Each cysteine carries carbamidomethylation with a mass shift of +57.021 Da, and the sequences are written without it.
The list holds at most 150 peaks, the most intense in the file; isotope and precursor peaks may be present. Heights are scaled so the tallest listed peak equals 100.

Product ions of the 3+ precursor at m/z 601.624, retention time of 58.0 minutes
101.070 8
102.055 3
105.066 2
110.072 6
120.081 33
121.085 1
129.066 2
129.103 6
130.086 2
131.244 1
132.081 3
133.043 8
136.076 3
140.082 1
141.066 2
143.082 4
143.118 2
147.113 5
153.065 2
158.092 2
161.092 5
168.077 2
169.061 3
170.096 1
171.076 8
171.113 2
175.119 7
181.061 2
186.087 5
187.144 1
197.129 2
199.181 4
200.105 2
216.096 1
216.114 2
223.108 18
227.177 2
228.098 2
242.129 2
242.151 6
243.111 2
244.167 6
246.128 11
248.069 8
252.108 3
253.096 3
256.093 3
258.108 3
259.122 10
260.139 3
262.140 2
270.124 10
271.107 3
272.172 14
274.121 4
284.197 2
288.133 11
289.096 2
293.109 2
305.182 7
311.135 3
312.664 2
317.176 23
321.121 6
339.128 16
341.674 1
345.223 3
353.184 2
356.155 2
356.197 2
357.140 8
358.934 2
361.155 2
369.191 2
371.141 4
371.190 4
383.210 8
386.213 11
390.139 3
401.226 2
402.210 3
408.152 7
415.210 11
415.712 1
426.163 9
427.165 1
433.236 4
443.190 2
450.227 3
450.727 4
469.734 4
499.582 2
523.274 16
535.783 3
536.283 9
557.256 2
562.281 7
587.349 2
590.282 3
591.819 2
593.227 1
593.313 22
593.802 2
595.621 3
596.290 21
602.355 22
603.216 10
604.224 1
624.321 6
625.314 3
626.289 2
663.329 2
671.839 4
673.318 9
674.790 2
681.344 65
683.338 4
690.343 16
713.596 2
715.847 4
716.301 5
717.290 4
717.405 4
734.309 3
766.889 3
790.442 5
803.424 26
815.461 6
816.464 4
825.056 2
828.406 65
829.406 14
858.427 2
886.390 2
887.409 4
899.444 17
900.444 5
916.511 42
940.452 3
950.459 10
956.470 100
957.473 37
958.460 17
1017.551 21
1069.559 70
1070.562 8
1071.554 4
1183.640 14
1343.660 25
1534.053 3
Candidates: {"QGSTSCILGAFGTHNPR": 0.99}
Molecular formula: C75H119N25O25S; Stretches of unproven order: Q1-G2, S3-S5
Ion assignments: a1 101.070, imm H 110.072, imm F 120.081, imm F 13C 121.085, int(GA) 129.066, imm C(cam) 133.043, int(LG-CO) 143.118, a2 158.092, b2-H2O 168.077, b2-NH3 169.061, int(LG) 171.113, y1 175.119, b2 186.087, int(IL-CO) 199.181, int(IL) 227.177, int(LGA) 242.151, int(CI-CO) 246.128, int(SC) 248.069, int(HN) 252.108, b3-NH3 256.093, y4^2+ 262.140, y2 272.172, int(CI) 274.121, int(ILG) 284.197, y5^2+ 312.664, b4-H2O 356.155, b4-NH3 357.140, int(SCI) 361.155, y3-NH3 369.191, y3 386.213, b5-H2O 443.190, y8^2+ 450.227, y9-H2O^2+ 469.734, y4 523.274, y11^2+ 591.819, p-H2O^3+ 595.621, y5 624.321, y6-H2O 663.329, y12^2+ 671.839, y6 681.344, b7-H2O 716.301, b7-NH3 717.290, b7 734.309, y7 828.406, y7 13C 829.406, y8 899.444, y8 13C 900.444, y9 956.470, y9 13C 957.473, y10 1069.559, y10 13C 1070.562

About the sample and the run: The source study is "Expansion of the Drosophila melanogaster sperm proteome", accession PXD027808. Source species: Drosophila melanogaster. Recorded for this sample: strain: w1118; material: sperm from seminal vesicles; time: 7 days old; medium: cornmeal medium. Digestion: trypsin. Which instrument? Q Exactive.